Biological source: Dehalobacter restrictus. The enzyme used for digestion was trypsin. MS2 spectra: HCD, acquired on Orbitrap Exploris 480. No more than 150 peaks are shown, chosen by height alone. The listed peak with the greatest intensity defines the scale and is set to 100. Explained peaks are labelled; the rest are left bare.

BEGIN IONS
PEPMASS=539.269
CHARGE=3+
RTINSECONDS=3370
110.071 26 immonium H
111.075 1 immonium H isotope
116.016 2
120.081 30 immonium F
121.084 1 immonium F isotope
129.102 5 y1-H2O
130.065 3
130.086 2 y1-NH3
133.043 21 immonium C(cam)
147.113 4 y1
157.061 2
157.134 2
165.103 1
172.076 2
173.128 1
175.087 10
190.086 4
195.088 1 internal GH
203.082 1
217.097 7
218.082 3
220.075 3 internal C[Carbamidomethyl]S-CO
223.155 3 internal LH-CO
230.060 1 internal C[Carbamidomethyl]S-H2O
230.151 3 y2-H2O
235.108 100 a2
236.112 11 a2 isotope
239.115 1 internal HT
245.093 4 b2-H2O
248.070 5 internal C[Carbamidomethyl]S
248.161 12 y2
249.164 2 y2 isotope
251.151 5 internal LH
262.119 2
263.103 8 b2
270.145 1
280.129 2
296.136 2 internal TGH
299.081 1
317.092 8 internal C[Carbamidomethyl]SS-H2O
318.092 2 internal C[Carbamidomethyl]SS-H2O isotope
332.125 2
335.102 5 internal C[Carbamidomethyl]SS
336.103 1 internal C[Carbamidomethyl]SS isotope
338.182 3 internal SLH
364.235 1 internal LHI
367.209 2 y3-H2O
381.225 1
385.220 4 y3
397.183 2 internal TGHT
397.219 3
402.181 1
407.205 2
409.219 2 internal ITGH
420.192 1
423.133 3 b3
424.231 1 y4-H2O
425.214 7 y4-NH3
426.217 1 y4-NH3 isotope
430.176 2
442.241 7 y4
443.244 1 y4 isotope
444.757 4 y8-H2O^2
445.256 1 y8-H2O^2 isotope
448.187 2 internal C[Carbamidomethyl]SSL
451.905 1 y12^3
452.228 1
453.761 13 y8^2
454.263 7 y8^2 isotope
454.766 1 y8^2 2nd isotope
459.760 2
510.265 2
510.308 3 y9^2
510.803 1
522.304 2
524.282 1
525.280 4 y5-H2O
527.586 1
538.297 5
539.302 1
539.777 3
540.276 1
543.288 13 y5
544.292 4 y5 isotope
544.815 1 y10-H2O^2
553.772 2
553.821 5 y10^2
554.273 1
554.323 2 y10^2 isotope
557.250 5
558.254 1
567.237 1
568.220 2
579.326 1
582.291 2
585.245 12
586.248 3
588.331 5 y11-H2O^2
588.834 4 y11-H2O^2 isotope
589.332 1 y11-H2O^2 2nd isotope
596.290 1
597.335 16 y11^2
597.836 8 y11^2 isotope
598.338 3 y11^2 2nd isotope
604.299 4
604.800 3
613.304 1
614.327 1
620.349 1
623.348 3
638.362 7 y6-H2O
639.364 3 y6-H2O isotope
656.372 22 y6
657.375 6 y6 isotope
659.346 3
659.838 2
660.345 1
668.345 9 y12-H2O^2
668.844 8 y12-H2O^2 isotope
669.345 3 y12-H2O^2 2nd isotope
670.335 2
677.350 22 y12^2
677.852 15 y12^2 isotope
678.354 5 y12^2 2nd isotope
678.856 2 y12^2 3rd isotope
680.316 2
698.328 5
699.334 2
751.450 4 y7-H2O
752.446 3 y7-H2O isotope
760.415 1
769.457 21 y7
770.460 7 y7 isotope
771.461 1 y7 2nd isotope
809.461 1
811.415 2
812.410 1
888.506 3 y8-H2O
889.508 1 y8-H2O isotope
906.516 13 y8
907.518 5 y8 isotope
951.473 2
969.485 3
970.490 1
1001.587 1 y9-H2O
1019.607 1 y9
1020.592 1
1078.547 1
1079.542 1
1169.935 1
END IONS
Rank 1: DFC[Carbamidomethyl]SSLHIITGHTK
ID confidence: 99%
Runners-up: none in contention
Elemental formula: C70H110N20O22S | Monoisotopic mass: 1614.7824 Da | Matched intensity: 78% | Protein match: uroporphyrinogen-III C-methyltransferase (cobA, A0A857DLD4) | Location: 139-152 | Species: Dehalobacter restrictus | Observed mass: 1614.785 Da | Order not fixed by the main ion series: D1-F2